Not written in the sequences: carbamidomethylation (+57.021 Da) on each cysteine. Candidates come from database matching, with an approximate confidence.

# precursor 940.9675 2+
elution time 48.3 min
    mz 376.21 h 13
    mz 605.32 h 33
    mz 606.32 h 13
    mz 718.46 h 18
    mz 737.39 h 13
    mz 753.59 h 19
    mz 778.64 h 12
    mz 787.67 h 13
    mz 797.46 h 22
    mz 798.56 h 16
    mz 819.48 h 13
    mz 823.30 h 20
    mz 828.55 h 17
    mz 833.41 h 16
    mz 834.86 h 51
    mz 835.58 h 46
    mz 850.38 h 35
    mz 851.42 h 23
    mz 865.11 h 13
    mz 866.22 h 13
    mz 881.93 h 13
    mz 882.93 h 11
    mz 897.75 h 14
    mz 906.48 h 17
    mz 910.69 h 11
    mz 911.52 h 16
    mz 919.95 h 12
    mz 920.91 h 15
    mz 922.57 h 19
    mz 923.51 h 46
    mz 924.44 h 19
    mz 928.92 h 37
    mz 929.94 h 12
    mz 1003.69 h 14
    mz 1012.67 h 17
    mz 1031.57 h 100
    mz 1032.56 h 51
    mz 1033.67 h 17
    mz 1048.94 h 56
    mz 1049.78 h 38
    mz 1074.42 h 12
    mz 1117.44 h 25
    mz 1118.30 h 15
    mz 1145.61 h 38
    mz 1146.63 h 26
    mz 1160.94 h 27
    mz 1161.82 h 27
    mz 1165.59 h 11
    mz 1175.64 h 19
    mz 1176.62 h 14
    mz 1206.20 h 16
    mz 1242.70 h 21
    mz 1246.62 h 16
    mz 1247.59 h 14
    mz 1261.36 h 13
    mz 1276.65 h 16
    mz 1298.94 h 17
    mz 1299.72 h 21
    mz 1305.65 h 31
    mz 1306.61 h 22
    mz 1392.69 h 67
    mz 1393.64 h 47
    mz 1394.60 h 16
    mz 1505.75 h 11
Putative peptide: IVYISCNPDTLCANLK, confident
Modifications: only the fixed ones
Calculated monoisotopic mass: 1879.9172 Da
Cleavages seen: 9 of 15
Observed mass: 1879.920 Da
Fragment ions: 605.32 = y5; 718.46 = y6; 819.48 = y7; 1031.57 = y9; 1145.61 = y10; 1305.65 = y11; 1392.69 = y12; 1505.75 = y13; 753.59 = y13++; 834.86 = y14++; 376.21 = b3; 850.38 = b7; 1276.65 = b11; 833.41 = b7-NH3; 606.32 = y5 M+1; 851.42 = b7 M+1; 1032.56 = y9 M+1; 1146.63 = y10 M+1; 1306.61 = y11 M+1; 1393.64 = y12 M+1

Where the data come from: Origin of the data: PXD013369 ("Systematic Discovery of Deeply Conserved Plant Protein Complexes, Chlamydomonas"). Taxonomy: Chlamydomonas reinhardtii. The protease here was trypsin. Fragmentation type: CID. MS2 resolution: low (0.5 m/z tolerance).